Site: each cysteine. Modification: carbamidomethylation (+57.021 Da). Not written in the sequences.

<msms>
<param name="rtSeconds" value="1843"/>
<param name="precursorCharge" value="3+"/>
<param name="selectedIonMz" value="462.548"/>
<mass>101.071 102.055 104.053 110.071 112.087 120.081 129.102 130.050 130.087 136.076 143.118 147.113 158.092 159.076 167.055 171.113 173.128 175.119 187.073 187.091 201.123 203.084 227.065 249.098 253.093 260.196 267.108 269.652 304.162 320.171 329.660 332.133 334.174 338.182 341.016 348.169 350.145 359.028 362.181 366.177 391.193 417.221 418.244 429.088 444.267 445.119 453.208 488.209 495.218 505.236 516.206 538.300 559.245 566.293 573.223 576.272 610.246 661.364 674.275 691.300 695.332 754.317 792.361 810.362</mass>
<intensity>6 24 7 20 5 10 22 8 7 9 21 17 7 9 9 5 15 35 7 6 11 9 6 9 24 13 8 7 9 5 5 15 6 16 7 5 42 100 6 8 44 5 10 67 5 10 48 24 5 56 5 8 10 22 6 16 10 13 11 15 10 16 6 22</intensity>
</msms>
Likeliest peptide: SIHDIEDANSER (confident, 99%)
Mods: none
Elemental formula: C55H88N18O24
Theoretical neutral mass: 1384.6219 Da
Share of listed intensity explained: 49%
Bonds covered: 10 of 11
Stretches of unproven order: S1-I2
Ion assignments: 505.236 = y_4 | 453.208 = b_4 | 391.193 = y_3 | 175.119 = y_1 | 102.055 = Imm-E | 488.209 = y_4-NH3 | 253.093 = int HD | 810.362 = b_7 | 566.293 = b_5 | 110.071 = Imm-H | 338.182 = b_3 | 576.272 = y_5 | 173.128 = a_2 | 691.300 = y_6 | 201.123 = b_2 | 674.275 = y_6-NH3 | 559.245 = y_5-NH3 | 695.332 = b_6 | 159.076 = int DA-CO | 304.162 = y_2 | 366.177 = int IHD | 538.300 = a_5 | 158.092 = y_1-NH3 | 187.073 = int DA | 112.087 = Imm-R-NH3 | 495.218 = int HDIE | 320.171 = b_3-H2O | 348.169 = b_6 2+

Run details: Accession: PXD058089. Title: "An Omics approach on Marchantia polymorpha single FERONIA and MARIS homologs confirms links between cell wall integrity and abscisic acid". Organism: Marchantia polymorpha. For digestion, trypsin was used. Which instrument and fragmentation? Q Exactive Plus and HCD.